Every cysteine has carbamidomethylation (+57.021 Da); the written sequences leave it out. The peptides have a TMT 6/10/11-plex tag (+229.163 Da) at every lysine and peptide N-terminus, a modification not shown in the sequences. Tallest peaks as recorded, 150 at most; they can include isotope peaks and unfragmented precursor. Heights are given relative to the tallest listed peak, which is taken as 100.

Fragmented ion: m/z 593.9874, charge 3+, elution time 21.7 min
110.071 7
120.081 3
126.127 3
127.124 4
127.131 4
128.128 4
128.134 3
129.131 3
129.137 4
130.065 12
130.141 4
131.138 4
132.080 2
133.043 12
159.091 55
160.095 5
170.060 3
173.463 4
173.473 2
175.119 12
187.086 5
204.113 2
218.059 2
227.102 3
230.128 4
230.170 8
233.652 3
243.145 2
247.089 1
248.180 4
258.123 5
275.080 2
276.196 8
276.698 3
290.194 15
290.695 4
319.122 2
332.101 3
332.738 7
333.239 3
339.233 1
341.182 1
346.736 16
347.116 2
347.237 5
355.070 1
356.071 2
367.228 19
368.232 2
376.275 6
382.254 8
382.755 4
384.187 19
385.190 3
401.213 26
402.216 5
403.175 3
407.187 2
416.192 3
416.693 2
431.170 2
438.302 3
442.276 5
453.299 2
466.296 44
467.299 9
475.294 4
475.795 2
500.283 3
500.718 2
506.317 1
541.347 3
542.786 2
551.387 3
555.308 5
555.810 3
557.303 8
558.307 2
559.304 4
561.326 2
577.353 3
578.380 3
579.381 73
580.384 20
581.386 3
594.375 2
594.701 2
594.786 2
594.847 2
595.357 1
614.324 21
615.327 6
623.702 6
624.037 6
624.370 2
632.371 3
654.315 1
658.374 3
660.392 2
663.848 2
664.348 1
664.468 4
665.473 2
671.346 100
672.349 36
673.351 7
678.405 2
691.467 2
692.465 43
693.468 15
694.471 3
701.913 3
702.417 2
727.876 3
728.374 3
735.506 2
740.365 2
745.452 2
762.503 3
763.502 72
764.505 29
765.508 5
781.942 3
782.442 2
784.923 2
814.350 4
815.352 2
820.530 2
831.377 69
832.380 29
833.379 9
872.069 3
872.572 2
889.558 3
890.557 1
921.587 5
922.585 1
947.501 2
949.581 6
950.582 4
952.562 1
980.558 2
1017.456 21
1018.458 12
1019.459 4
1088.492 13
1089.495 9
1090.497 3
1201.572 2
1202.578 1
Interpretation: HVLIAWCGGGVPER (confidence 0.99)
Calculated mass: 1778.9453 Da | Bonds covered: 12 of 13 | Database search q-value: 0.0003 | Organism: Chaetomium thermophilum | Measured neutral mass: 1778.940 Da | Order not shown by the fragments: P12-E13
Interpreted peaks: 110.07 -> imm. H, 126.13 -> reporter ion, 127.12 -> reporter ion, 127.13 -> reporter ion, 128.13 -> reporter ion, 128.13 -> reporter ion, 129.13 -> reporter ion, 129.14 -> reporter ion, 130.14 -> reporter ion, 131.14 -> reporter ion, 133.04 -> imm. C(cam), 159.09 -> imm. W, 160.10 -> imm. W+i, 175.12 -> y1, 218.06 -> CG internal, 227.10 -> PE internal, 230.13 -> AW-CO internal, 230.17 -> cleaved tag, 233.65 -> b2(2+), 258.12 -> AW internal, 275.08 -> CGG internal, 290.19 -> b3(2+), 290.70 -> b3(2+)+i, 319.12 -> WC-CO internal, 332.10 -> CGGG internal, 339.23 -> a1, 346.74 -> b4(2+), 347.12 -> WC internal, 347.24 -> b4(2+)+i, 367.23 -> b1, 368.23 -> b1+i, 382.25 -> b5(2+), 382.76 -> b5(2+)+i, 384.19 -> y3-NH3, 385.19 -> y3-NH3+i, 401.21 -> y3, 402.22 -> y3+i, 407.19 -> y8-H2O(2+), 416.19 -> y8(2+), 416.69 -> y8(2+)+i, 438.30 -> a2, 466.30 -> b2, 467.30 -> b2+i, 475.29 -> b6(2+), 475.80 -> b6(2+)+i, 500.28 -> y4, 500.72 -> y9-NH3(2+), 551.39 -> a3, 555.31 -> b7(2+), 555.81 -> b7(2+)+i, 557.30 -> y5, 558.31 -> y5+i, 579.38 -> b3, 580.38 -> b3+i, 581.39 -> b3+2i, 614.32 -> y6, 615.33 -> y6+i, 654.32 -> y7-NH3, 664.47 -> a4, 665.47 -> a4+i, 671.35 -> y7, 672.35 -> y7+i, 673.35 -> y7+2i, 692.47 -> b4, 693.47 -> b4+i, 694.47 -> b4+2i, 735.51 -> a5, 763.50 -> b5, 764.51 -> b5+i, 765.51 -> b5+2i, 814.35 -> y8-NH3, 815.35 -> y8-NH3+i, 831.38 -> y8, 832.38 -> y8+i, 833.38 -> y8+2i, 921.59 -> a6, 922.59 -> a6+i, 949.58 -> b6, 950.58 -> b6+i, 1017.46 -> y9, 1018.46 -> y9+i, 1019.46 -> y9+2i, 1088.49 -> y10, 1089.50 -> y10+i, 1090.50 -> y10+2i, 1201.57 -> y11, 1202.58 -> y11+i

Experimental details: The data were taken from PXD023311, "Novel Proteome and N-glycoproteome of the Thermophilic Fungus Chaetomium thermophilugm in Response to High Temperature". Sample organism: Thermochaetoides thermophila. Experimental condition: strain: CGMCC 3.17990; material: mycelium; medium: CCM medium; time: 3 days growth; temperature: 30, 50 and 55 °C mixed in one TMT set; fraction: 4. The proteins had been digested by trypsin. Acquisition: HCD on Q Exactive Plus.